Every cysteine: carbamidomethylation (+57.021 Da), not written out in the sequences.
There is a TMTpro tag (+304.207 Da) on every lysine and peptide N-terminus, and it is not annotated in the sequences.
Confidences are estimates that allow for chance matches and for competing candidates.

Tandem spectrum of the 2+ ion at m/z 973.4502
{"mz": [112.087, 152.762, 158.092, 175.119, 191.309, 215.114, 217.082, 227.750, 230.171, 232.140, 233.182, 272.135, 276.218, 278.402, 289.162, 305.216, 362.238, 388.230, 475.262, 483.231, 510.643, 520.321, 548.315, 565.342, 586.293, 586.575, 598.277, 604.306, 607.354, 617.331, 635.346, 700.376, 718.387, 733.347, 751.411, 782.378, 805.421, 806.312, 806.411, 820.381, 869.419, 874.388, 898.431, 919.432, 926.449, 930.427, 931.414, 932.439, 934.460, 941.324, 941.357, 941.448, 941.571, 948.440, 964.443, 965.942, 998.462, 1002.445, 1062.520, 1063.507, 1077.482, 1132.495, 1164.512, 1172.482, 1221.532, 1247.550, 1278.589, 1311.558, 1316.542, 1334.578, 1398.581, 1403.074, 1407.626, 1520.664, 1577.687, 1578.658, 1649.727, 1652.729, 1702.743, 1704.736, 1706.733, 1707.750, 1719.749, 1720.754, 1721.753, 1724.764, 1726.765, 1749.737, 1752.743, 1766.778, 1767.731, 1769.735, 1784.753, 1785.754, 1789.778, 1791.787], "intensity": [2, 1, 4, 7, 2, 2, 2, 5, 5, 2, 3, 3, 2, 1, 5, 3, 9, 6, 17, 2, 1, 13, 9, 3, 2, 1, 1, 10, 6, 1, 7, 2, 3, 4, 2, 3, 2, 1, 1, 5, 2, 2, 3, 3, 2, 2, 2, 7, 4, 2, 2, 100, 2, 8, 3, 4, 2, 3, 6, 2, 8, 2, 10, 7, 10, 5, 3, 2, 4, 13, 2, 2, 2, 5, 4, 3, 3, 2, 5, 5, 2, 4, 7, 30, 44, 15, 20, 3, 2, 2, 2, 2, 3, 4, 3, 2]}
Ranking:
1. GWSM[+15.9949]SEQSEESVGGR (secure)
Mods: oxidation on M4; Theoretical neutral mass: 1944.8808 Da; Mass error: +2.6 ppm; Share of listed intensity explained: 54%; Residues whose order the peaks leave open: none
Ion assignments: 941.45 prec-CH4SO++; 475.26 y5; 520.32 a2; 1334.58 y13-CH4SO; 1164.51 y11; 604.31 y6; 362.24 b1; 548.32 b2; 1077.48 y10; 948.44 y9; 635.35 b3; 175.12 y1; 388.23 y4; 607.35 a3; 1062.52 b7-CH4SO; 820.38 y8; 1520.66 y14-CH4SO; 289.16 y3; 1247.55 y12-CH4SO; 934.46 b6-CH4SO; 733.35 y7; 158.09 y1-NH3; 272.14 y3-NH3; 782.38 b4; 964.44 prec-H2O++; 305.22 cleaved tag; 1278.59 b9-CH4SO; 718.39 b4-CH4SO; 805.42 b5-CH4SO; 586.29 y6-H2O; 869.42 b5; 112.09 R-NH3 immonium; 232.14 y2; 1407.63 b10-CH4SO; 1398.58 y13; 930.43 y9-H2O; 1311.56 y12; 998.46 b6; 931.41 y9-NH3; 215.11 y2-NH3; 617.33 b3-H2O

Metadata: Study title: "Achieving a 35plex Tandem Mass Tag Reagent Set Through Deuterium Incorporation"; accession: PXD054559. Sample organism: Homo sapiens. Conditions of this sample: material: cells. The enzyme used for digestion was trypsin. The peptide ions were fragmented by HCD.